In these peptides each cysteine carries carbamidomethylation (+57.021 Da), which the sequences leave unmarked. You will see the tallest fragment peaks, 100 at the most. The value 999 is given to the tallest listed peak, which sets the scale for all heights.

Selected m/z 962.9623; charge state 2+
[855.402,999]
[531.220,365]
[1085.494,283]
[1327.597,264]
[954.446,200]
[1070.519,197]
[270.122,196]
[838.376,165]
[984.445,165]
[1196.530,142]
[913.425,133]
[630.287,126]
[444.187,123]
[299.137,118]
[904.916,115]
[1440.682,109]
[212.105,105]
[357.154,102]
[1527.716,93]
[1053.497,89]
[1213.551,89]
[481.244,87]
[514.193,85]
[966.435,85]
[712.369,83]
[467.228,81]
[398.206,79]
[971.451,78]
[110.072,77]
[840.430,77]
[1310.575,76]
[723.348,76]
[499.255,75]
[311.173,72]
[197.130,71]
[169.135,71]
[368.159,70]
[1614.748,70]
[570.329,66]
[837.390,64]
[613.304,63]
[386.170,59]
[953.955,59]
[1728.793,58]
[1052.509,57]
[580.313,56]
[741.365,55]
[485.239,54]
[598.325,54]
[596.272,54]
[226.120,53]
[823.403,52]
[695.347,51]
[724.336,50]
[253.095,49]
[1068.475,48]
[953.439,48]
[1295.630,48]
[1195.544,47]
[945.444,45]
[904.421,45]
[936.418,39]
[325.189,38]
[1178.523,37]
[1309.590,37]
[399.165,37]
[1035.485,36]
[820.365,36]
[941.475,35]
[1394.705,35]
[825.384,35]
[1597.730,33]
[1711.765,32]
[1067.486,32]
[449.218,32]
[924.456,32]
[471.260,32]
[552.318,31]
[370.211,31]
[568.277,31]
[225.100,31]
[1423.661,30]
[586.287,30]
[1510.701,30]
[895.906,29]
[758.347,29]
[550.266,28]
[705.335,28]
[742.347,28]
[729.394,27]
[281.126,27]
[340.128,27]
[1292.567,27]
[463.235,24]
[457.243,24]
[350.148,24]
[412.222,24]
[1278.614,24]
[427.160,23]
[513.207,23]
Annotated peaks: 855.402 -> y8; 531.220 -> y5; 1085.494 -> y10; 1327.597 -> y12; 954.446 -> prec-NH3++; 1070.519 -> b10; 270.122 -> y2; 838.376 -> y8-NH3; 984.445 -> y9; 1196.530 -> y11-NH3; 913.425 -> y17++; 630.287 -> y6; 444.187 -> y4; 299.137 -> int PNS; 904.916 -> y17-NH3++; 1440.682 -> y13; 212.105 -> int PN; 357.154 -> y3; 1527.716 -> y14; 1053.497 -> b10-NH3; 1213.551 -> y11; 514.193 -> y5-NH3; 966.435 -> y9-H2O; 712.369 -> b7; 467.228 -> b5-H2O; 398.206 -> b4; 110.072 -> immonium H; 840.430 -> b8; 1310.575 -> y12-NH3; 499.255 -> int PNSSL; 311.173 -> b3; 197.130 -> b2; 169.135 -> a2; 1614.748 -> y15; 570.329 -> a6; 837.390 -> y8-H2O; 386.170 -> int PNSS; 953.955 -> prec-H2O++; 1728.793 -> y16; 1052.509 -> b10-H2O; 580.313 -> b6-H2O; 485.239 -> b5; 598.325 -> b6; 226.120 -> int PQ; 823.403 -> b8-NH3; 695.347 -> b7-NH3; 253.095 -> y2-NH3; 1068.475 -> y10-NH3; 1295.630 -> b12; 1195.544 -> y11-H2O; 904.421 -> y17-H2O++; 325.189 -> int PQV; 1309.590 -> y12-H2O; 399.165 -> int SSSH; 941.475 -> b9; 1394.705 -> b13; 1597.730 -> y15-NH3; 1711.765 -> y16-NH3; 1067.486 -> y10-H2O; 924.456 -> b9-NH3; 370.211 -> a4; 225.100 -> int SH; 1423.661 -> y13-NH3; 586.287 -> int PQVSSS; 1510.701 -> y14-NH3; 758.347 -> y7; 281.126 -> int PNS-H2O; 340.128 -> y3-NH3; 457.243 -> a5; 412.222 -> int PQVS; 1278.614 -> b12-NH3; 427.160 -> y4-NH3; 513.207 -> y5-H2O
Likeliest peptide: VPNSSLNQTEPQVSSSHN
Probability: 0.99
Modified residues: none
Molecular formula: C78H125N25O32
Mass error: +9.2 ppm
Matched intensity: 85%
Peptide ends: one end was not made by the enzyme

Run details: Sample organism: Sus scrofa domesticus. Experimental condition: strain: IPEC-J2; material: cells; genotype: overexpression of Flag-BIRC6-236aa; treatment: TGEV infection; dose: 1 MOI; time: 12 h after infection. Digestion enzyme: trypsin. Instrument and fragmentation method: Orbitrap Fusion Lumos, HCD.